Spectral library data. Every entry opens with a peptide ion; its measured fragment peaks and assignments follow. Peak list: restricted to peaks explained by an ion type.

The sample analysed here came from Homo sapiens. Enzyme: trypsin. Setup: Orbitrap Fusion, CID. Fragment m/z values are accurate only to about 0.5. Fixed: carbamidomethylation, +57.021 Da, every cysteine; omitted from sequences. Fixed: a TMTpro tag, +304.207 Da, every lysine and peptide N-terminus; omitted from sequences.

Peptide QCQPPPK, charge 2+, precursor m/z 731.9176
405.35 4 a1
433.30 17 b1
451.38 11 y1
548.43 32 y2
549.40 7 y2 isotope
565.35 4 a2
593.36 10 b2
645.47 32 y3
646.39 9 y3 isotope
693.53 19 a3
721.46 100 b3
722.61 34 b3 isotope
742.53 94 y4
743.53 22 y4 isotope
818.55 12 b4
819.38 5 b4 isotope
853.65 8 y5-17
854.57 3 y5-17 isotope
1030.64 10 y6
1031.69 4 y6 isotope
Probability correct: 99%